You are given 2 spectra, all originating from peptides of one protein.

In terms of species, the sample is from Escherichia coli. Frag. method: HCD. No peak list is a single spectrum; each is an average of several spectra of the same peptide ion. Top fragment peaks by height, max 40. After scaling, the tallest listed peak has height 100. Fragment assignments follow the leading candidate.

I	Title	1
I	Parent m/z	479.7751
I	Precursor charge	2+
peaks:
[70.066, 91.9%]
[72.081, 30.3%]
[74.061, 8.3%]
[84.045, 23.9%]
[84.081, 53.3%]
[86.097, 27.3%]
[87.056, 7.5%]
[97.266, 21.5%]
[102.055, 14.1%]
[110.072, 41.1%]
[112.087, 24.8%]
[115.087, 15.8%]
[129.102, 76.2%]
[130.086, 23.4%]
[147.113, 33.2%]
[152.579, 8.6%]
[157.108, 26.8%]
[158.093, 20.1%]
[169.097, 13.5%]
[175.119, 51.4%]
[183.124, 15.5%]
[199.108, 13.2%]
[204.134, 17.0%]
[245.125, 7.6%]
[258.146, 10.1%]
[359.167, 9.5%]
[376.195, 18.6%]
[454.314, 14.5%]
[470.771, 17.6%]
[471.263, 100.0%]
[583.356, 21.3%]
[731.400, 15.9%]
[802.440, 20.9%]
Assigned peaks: y1 (175.12), y3 (376.20), y6 (731.40), y7 (802.44), b4 (454.31), b5 (583.36), y1-18 (157.11), y1-17 (158.09), y2-17 (245.13), y3-17 (359.17), parent-18^2 (470.77), parent-17^2 (471.26), immonium E-18 (84.05), immonium L/I (86.10), immonium N (87.06), immonium E (102.06), immonium R-17 (112.09)
Likeliest peptide: RAIIENSR (confidence 0.99)

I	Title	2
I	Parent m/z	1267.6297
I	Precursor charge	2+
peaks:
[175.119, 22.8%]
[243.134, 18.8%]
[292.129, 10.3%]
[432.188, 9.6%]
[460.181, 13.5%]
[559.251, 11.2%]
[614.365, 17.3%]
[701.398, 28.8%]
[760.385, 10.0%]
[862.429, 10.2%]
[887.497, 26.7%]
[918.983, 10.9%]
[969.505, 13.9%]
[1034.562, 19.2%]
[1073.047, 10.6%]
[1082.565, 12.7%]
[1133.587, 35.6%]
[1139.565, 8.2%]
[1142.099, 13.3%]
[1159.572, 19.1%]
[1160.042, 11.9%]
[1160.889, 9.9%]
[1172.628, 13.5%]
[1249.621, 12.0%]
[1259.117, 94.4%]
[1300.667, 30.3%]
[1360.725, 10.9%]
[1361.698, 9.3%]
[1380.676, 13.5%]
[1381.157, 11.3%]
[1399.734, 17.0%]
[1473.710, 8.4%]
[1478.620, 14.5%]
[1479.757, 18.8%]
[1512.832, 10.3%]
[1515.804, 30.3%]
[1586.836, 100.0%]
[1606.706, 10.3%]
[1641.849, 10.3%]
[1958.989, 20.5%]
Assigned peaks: y1 (175.12), y5 (614.37), y6 (701.40), y8 (887.50), y9 (1034.56), y11 (1300.67), y12 (1399.73), y13 (1512.83), y14 (1641.85), y17 (1958.99), y20^2 (1139.57), b4-17 (460.18), b5-17 (559.25), parent-17^2 (1259.12), int. EL (243.13)
Likeliest peptide: QQGYVSTEELVEHFSVSPQTIR (confidence 0.99)

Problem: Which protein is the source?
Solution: Glycerol-3-phosphate regulon repressor (glpR, P0ACL0).

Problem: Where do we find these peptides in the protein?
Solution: QQGYVSTEELVEHFSVSPQTIR (16-37), RAIIENSR (193-200).

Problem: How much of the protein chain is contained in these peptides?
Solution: They account for 30 of the protein's 252 residues (12%).